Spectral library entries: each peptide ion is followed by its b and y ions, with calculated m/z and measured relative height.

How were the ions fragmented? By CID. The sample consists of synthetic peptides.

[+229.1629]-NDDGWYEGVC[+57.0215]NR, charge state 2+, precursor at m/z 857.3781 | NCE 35
289.162[0.010] y2
344.213[0.070] b1
449.193[0.030] y3
459.240[0.360] b2
548.261[0.010] y4
570.748[0.020] y9(2+)
574.267[0.990] b3
605.282[0.490] y5
628.262[0.010] y10(2+)
631.289[0.060] b4
685.775[0.020] y11(2+)
734.325[0.090] y6
817.368[0.170] b5
897.388[0.100] y7
980.431[0.120] b6
1083.468[0.040] y8
1109.474[0.350] b7
1140.489[1.000] y9
1166.495[0.070] b8
1255.516[0.340] y10
1265.564[0.140] b9
1370.543[0.070] y11
1425.594[0.020] b10
1539.637[0.080] b11

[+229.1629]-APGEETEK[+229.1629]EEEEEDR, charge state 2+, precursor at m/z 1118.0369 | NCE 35
419.188[0.030] y3
548.231[0.070] y4
584.324[0.040] b4
646.812[0.020] y8(2+)
650.861[0.010] b8(2+)
677.274[0.070] y5
713.367[0.080] b5
761.857[0.030] y10(2+)
779.904[0.050] b10(2+)
806.316[0.100] y6
814.414[0.010] b6
826.378[0.050] y11(2+)
844.425[0.020] b11(2+)
890.900[0.020] y12(2+)
908.946[0.040] b12(2+)
919.410[0.010] y13(2+)
935.359[0.040] y7
943.457[0.110] b7
967.937[1.000] y14(2+)
973.468[0.030] b13(2+)
1030.981[0.350] b14(2+)
1292.617[0.180] y8
1300.715[0.050] b8
1421.659[0.010] y9
1429.757[0.130] b9
1522.707[0.130] y10
1558.800[0.130] b10
1651.750[0.090] y11
1687.843[0.100] b11
1780.792[0.020] y12
1816.885[0.070] b12
1837.814[0.020] y13
1934.866[0.250] y14
1945.928[0.090] b13

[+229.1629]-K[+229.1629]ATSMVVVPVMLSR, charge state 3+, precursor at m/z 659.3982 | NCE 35
294.218[0.020] b1(2+)
329.736[0.030] b2(2+)
351.702[0.040] y6(2+)
375.235[0.010] y3
380.260[0.070] b3(2+)
401.236[0.030] y7(2+)
423.776[0.130] b4(2+)
489.296[0.350] b5(2+)
506.276[0.060] y4
538.831[0.550] b6(2+)
587.428[0.080] b1
588.365[1.000] b7(2+)
605.344[0.040] y5
609.341[0.060] y11(2+)
637.899[0.540] b8(2+)
686.425[0.020] b9(2+)
702.397[0.610] y6
735.960[0.100] b10(2+)
759.513[0.020] b3
801.465[0.230] y7
846.545[0.020] b4
858.022[0.020] b12(2+)
900.534[0.250] y8
901.538[0.130] b13(2+)
977.585[0.030] b5
999.602[0.080] y9
1076.654[0.030] b6
1130.642[0.030] y10
1175.722[0.040] b7
1217.674[0.030] y11
1274.791[0.040] b8
1389.759[0.010] y13

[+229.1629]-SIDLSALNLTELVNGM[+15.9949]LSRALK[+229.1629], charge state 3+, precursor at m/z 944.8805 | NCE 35
376.276[0.200] y1
545.313[0.800] b3
658.397[0.200] b4
816.466[0.200] b6
916.614[0.400] y6
929.551[0.400] b7
1088.122[0.200] y18(2+)
1144.664[1.000] y19(2+)
1202.178[0.200] y20(2+)

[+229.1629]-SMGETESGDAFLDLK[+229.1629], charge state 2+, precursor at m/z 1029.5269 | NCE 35
376.276[0.440] y1
448.243[0.010] b2
489.360[0.560] y2
505.264[0.030] b3
554.316[0.020] y8(2+)
597.832[0.010] y9(2+)
604.387[0.090] y3
634.307[0.030] b4
712.877[0.110] y11(2+)
717.471[0.060] y4
735.354[0.040] b5
777.398[0.030] y12(2+)
805.909[0.030] y13(2+)
864.397[0.120] b6
871.429[0.750] y14(2+)
935.576[1.000] y6
951.429[0.250] b7
1008.451[0.250] b8
1050.603[0.030] y7
1107.625[0.060] y8
1123.478[0.160] b9
1194.515[0.150] b10
1323.699[0.040] y10
1341.583[0.040] b11
1424.747[0.050] y11
1454.667[0.120] b12
1553.790[0.010] y12
1569.694[0.280] b13
1610.811[0.030] y13
1682.778[0.250] b14
1741.852[0.020] y14

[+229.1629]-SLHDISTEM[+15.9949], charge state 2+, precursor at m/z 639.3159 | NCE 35
295.096[0.101] y2
317.202[0.011] b1
341.690[0.214] b4(2+)
396.144[0.124] y3
398.232[0.236] b5(2+)
430.286[0.045] b2
441.748[0.124] b6(2+)
483.176[0.438] y4
492.272[0.056] b7(2+)
556.793[1.000] b8(2+)
567.345[0.157] b3
596.260[0.101] y5
682.372[0.326] b4
711.287[0.045] y6
795.456[0.910] b5
848.345[0.022] y7
882.488[0.337] b6
983.536[0.169] b7
1112.578[0.191] b8

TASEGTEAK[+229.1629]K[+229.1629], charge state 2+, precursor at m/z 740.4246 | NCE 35
376.276[0.240] y1
517.834[0.100] y5(2+)
546.345[0.960] y6(2+)
547.236[0.110] b6
552.790[0.010] b9(2+)
610.866[0.320] y7(2+)
654.382[1.000] y8(2+)
676.278[0.060] b7
689.901[0.200] y9(2+)
733.534[0.180] y2
804.571[0.250] y3
933.613[0.150] y4
1034.661[0.070] y5
1091.682[0.100] y6
1104.573[0.210] b9
1220.725[0.010] y7
1307.757[0.060] y8